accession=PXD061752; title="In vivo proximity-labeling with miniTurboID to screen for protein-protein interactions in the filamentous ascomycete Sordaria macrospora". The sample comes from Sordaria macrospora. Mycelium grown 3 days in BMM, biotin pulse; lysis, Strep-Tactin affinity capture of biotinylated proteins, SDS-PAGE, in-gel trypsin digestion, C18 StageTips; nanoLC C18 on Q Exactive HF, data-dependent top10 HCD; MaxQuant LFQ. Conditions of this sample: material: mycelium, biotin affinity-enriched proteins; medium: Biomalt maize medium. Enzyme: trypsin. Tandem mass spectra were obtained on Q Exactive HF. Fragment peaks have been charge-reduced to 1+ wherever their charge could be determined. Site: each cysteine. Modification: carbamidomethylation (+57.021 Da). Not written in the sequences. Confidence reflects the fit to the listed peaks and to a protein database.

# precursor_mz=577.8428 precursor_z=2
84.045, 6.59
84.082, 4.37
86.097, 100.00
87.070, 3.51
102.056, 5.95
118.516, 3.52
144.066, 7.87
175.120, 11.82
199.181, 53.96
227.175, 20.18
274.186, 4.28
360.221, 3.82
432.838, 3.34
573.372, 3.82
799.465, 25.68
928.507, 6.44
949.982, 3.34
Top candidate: IIEPETVVVR
Conf.: firm
Calculated monoisotopic mass: 1153.6707 Da
Error: +0.3 ppm
Matched intensity: 89%
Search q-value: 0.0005
Source protein: DEAD/DEAH box helicase (SMACR_01134, A0A8S8ZM46)
Fragment annotation: 175.120 is y1 +R; 274.186 is y2 +V; 573.372 is y5 +TVV; 799.465 is y7 +PE; 928.507 is y8 +E; 227.175 is b2 +II; 199.181 is a2; 84.045 is imm(E-H2O); 86.097 is imm(L/I); 102.056 is imm(E)